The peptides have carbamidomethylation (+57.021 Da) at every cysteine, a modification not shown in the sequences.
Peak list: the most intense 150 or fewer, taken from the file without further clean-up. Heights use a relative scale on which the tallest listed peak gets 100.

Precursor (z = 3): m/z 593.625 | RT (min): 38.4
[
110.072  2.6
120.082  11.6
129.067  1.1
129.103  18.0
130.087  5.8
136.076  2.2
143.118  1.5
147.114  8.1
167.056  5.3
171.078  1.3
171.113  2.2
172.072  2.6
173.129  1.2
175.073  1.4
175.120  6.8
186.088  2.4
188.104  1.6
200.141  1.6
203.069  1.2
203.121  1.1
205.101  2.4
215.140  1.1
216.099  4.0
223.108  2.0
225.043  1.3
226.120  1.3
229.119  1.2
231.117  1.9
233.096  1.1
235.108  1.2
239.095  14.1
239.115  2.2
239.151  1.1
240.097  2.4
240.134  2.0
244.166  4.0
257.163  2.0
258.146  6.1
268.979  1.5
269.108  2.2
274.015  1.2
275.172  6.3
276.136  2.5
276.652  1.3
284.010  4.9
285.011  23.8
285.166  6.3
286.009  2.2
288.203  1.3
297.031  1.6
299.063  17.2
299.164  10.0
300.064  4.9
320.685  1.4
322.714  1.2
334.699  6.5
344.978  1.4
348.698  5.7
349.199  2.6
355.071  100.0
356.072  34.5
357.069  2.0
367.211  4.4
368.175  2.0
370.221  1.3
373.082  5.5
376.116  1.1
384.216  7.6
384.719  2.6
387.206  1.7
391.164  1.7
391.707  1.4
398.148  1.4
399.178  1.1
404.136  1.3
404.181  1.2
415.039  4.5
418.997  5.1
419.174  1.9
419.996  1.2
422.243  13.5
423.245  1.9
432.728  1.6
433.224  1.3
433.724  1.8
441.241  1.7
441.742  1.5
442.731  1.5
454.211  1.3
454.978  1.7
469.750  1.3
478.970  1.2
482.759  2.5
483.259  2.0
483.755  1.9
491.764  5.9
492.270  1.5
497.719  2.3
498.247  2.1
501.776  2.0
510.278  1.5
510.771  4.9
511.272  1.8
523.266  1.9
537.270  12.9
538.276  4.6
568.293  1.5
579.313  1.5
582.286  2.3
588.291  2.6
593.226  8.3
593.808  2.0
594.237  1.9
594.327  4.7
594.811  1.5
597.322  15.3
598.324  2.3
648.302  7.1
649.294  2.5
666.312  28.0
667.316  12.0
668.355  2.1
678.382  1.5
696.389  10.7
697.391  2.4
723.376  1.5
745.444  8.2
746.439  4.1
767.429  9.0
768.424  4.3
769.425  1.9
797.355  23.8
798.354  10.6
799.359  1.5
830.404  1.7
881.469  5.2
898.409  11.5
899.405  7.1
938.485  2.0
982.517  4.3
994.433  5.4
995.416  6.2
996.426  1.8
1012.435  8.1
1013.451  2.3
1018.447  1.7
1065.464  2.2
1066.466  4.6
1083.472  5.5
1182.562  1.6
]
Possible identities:
1. KTHMVVANTMEDFQK	near certain
Mods: none
Formula: C76H123N21O24S2
Bond coverage: 12 of 14
From protein: Bifunctional glutamate/proline--tRNA ligase (EPRS1, P07814)
Protein's organism: Homo sapiens
Stretches of unproven order: K1-H3
Annotated peaks:
* 666.312 = y5
* 797.355 = y6
* 129.103 = y1-H2O
* 597.322 = b5
* 422.243 = y3
* 537.270 = y4
* 667.316 = y5 iso1
* 120.082 = immonium F
* 898.409 = y7
* 696.389 = b6
* 798.354 = y6 iso1
* 299.164 = b5++
* 767.429 = b7
* 1012.435 = y8
* 147.114 = y1
* 384.216 = b7++
* 899.405 = y7 iso1
* 648.302 = y5-H2O
* 275.172 = y2
* 995.416 = y8-NH3
* 258.146 = y2-NH3
* 491.764 = b9++
* 130.087 = y1-NH3
* 348.698 = b6++
* 1083.472 = y9
* 994.433 = y8-H2O
* 881.469 = b8
* 1066.466 = y9-NH3
* 538.276 = y4 iso1
* 367.211 = b3
* 982.517 = b9
* 216.099 = int(NT)
* 349.199 = b6++ iso1
* 110.072 = immonium H
* 384.719 = b7++ iso1
* 482.759 = b9-H2O++
* 649.294 = y5-NH3
* 276.136 = int(FQ)
* 697.391 = b6 iso1
* 205.101 = int(TM-CO)
* 186.088 = int(AN)
* 598.324 = b5 iso1
* 497.719 = y8-H2O++
* 1065.464 = y9-H2O
* 171.113 = int(VA)
* 269.108 = int(HM)
* 239.115 = int(TH)
* 498.247 = b4
* 483.259 = b9-H2O++ iso1
* 368.175 = int(HMV)
* 257.163 = y2-H2O
* 423.245 = y3 iso1
* 231.117 = int(MV)
* 996.426 = y8-NH3 iso1
* 391.164 = int(DFQ)
* 441.241 = b8++
* 1182.562 = y10
* 432.728 = b8-NH3++
* 188.104 = int(NT-CO)
* 441.742 = b8++ iso1
* 799.359 = y6 iso2
* 143.118 = int(VA-CO)
* 678.382 = b6-H2O
* 492.270 = b9++ iso1
* 579.313 = b5-H2O
* 233.096 = int(TM)
* 399.178 = y6++
* 203.121 = int(MV-CO)

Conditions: Derived from Homo sapiens. MS2 fragmentation method: HCD.